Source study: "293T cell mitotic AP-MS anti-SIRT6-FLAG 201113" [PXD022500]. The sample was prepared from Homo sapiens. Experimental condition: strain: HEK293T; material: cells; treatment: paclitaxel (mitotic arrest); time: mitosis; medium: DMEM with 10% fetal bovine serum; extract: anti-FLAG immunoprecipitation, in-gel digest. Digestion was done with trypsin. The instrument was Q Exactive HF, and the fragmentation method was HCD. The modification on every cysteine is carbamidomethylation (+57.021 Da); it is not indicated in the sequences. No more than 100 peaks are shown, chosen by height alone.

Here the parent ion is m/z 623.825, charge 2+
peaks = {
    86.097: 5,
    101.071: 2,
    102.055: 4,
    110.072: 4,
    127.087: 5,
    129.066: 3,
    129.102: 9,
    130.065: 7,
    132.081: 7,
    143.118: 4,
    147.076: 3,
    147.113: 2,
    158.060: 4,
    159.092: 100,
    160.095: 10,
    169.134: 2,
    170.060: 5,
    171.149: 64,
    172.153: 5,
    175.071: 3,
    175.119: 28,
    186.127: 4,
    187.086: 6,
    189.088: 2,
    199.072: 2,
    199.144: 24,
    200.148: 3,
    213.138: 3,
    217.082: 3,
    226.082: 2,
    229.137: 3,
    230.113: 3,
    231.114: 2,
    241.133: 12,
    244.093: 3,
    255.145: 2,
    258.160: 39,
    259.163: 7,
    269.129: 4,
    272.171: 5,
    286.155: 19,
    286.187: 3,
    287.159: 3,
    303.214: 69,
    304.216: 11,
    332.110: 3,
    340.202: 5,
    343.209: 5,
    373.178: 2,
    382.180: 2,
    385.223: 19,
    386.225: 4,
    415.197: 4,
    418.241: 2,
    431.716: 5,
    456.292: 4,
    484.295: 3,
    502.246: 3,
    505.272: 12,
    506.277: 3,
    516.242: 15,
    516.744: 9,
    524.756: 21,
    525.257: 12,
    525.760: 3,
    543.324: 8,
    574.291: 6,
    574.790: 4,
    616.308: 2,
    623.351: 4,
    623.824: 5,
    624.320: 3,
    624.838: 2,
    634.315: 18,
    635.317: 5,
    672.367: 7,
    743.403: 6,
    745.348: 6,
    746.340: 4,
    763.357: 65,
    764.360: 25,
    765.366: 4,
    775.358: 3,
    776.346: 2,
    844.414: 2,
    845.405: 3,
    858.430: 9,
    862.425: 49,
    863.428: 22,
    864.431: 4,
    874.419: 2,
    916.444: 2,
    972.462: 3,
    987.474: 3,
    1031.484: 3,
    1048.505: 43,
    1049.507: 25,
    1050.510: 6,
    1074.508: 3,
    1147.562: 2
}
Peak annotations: 175.119 (y1 +R); 303.214 (y2 +K); 418.241 (y3 +D); 505.272 (y4 +S); 634.315 (y5 +E); 763.357 (y6 +E); 382.180 (y6^2); 862.425 (y7 +V); 431.716 (y7^2); 1048.505 (y8 +W); 524.756 (y8^2); 574.291 (y9^2 +V); 199.144 (b2 +VV); 385.223 (b3 +W); 484.295 (b4 +V); 286.187 (y2-17); 616.308 (y5-18); 745.348 (y6-18); 373.178 (y6-18^2); 844.414 (y7-18); 845.405 (y7-17); 1031.484 (y8-17); 516.242 (y8-17^2); 171.149 (a2); 623.824 (precursor^2); 189.088 (internal-ES-28); 199.072 (internal-ES-18); 217.082 (internal-ES); 258.160 (internal-VW-28); 286.155 (internal-VW); 332.110 (internal-ESD); 415.197 (internal-WVE); 102.055 (imm(E)); 159.092 (imm(W)); 160.095 (imm(W)+i); 172.153 (a2+i); 200.148 (b2+i); 259.163 (internal-VW-28+i); 287.159 (internal-VW+i); 304.216 (y2+i); 386.225 (b3+i); 506.277 (y4+i); 516.744 (y8-17^2+i); 525.257 (y8^2+i); 525.760 (y8^2+2i); 574.790 (y9^2+i); 624.320 (precursor^2+i); 635.317 (y5+i); 764.360 (y6+i); 765.366 (y6+2i); 863.428 (y7+i); 864.431 (y7+2i); 1049.507 (y8+i); 1050.510 (y8+2i)
Sequence: VVWVEESDKR
Estimated confidence: 0.99
Other candidates: none close
Molecular formula: C55H87N15O18; Monoisotopic mass: 1245.6354 Da; Bonds covered: 9 of 9; Protein match: ATP-dependent RNA helicase DDX3X (DDX3X, O00571); Protein positions: 419-428; Species: Homo sapiens; Measured neutral mass: 1245.635 Da